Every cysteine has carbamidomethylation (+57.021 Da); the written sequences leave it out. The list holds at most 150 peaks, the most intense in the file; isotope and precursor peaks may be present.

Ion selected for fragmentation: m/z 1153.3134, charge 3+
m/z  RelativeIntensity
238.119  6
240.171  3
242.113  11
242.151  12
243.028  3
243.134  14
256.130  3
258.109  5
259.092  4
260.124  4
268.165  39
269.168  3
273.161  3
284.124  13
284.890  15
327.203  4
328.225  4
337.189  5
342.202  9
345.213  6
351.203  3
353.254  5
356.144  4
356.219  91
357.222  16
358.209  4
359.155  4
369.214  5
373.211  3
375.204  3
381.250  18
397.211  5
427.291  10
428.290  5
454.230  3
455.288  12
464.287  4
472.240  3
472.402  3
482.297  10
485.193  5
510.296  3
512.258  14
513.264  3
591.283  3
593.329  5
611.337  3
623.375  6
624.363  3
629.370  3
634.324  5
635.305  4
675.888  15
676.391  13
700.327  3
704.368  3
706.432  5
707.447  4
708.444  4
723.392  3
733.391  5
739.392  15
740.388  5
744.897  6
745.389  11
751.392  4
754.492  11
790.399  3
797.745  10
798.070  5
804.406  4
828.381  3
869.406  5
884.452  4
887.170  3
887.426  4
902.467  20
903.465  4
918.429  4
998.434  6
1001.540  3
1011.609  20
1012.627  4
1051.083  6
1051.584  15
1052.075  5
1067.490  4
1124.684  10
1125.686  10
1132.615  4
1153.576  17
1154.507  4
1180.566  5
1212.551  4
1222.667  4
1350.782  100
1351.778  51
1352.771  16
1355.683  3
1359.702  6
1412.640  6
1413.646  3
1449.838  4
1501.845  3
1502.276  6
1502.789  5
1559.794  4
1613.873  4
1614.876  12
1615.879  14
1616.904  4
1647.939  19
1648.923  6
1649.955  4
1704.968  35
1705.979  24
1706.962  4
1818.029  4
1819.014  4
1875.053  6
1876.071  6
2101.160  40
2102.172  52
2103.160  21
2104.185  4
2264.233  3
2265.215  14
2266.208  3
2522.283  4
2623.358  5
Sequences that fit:
1. LLEVPAVLTEQYPEGLGPTVPELGAEGLRPLAK isolated at M+1, probability 85%
PTMs: none; Chemical formula: C158H258N38O48; Monoisotopic mass: 3455.8916 Da; Share of listed intensity explained: 65%; Bond coverage: 15 of 32
Interpreted peaks: 754.492 is y7, 1011.609 is y10, 1124.684 is y11, 1350.782 is y13, 675.888 is y13++, 1449.838 is y14, 1647.939 is y16, 1704.968 is y17, 1818.029 is y18, 1875.053 is y19, 2101.160 is y21, 1051.083 is y21++, 2264.233 is y22, 1132.615 is y22++, 1615.879 is y31++, 356.219 is b3, 455.288 is b4, 623.375 is b6, 1359.702 is y26-NH3++, 328.225 is a3, 427.291 is a4, 238.119 is int. GPT-H2O, 242.151 is int. LGA, 243.134 is int. LE, 256.130 is int. GPT, 258.109 is int. EQ, 268.165 is int. VPA, 284.124 is int. PEG, 342.202 is int. LEV, 359.155 is int. TEQ, 369.214 is int. LGPT, 381.250 is int. PAVL, 454.230 is int. PEGLG, 472.240 is int. LTEQ, 482.297 is int. PAVLT, 611.337 is int. PAVLTE, 269.168 is int. VPA isotope, 357.222 is b3 isotope, 676.391 is y13++ isotope, 1051.584 is y21++ isotope, 1125.686 is y11 isotope, 1351.778 is y13 isotope, 1352.771 is y13 2nd isotope, 1705.979 is y17 isotope, 1876.071 is y19 isotope, 2102.172 is y21 isotope, 2103.160 is y21 2nd isotope

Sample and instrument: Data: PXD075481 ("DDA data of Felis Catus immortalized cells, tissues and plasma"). Biological source: Felis catus. Sample details: material: brain tissue; health: healthy. Enzyme used for proteolysis: trypsin. How were the spectra acquired? On Q Exactive HF, using HCD.